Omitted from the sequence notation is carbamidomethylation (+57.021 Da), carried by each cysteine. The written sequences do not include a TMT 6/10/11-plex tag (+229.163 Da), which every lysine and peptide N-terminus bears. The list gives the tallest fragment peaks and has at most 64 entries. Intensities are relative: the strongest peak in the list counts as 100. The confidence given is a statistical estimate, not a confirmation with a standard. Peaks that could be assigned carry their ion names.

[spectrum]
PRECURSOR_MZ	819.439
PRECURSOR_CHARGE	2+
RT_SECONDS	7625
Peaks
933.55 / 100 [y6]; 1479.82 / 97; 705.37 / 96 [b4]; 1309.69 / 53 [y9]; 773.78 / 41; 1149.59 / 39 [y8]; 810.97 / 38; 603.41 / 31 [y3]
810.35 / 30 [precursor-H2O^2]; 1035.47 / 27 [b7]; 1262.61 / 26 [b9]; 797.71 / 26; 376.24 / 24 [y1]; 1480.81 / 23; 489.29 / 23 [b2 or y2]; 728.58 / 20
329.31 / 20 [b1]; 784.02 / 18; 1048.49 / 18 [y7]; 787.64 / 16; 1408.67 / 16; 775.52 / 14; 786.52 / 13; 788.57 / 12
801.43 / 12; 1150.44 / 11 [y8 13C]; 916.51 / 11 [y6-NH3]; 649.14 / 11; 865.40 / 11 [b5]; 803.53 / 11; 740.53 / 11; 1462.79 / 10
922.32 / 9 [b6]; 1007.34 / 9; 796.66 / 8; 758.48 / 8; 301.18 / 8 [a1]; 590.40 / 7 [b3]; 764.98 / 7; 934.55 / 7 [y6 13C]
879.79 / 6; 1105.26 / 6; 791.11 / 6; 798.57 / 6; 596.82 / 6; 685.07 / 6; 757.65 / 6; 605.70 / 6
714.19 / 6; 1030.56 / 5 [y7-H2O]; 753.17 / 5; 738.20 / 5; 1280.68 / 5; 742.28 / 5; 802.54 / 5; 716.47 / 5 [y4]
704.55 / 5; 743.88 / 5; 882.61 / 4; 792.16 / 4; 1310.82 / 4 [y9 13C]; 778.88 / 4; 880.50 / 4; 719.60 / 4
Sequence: VCTDCGINLK, 99%
Modified residues: only the fixed ones
Chemical formula: C63[13C]8H122N16[15N]2O21S2
Intensity explained: 52%
Cleavages seen: 8 of 9
Organism: Rattus norvegicus
Order not fixed by the main ion series: N8-L9

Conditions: Sample species: Rattus norvegicus. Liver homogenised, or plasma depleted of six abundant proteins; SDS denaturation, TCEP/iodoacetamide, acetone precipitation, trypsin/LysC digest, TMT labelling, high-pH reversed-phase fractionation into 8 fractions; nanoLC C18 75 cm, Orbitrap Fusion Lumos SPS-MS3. Recorded for this sample: strain: Han Wistar (RjHan:WI); time: 12 weeks on diet; diet: CDAA and CSAA animals mixed in one TMT plex. Protease for the digest: trypsin. The spectra come from Orbitrap Fusion Lumos, and fragmentation was by CID. Fragment masses are of low resolution, good to about 0.5 m/z.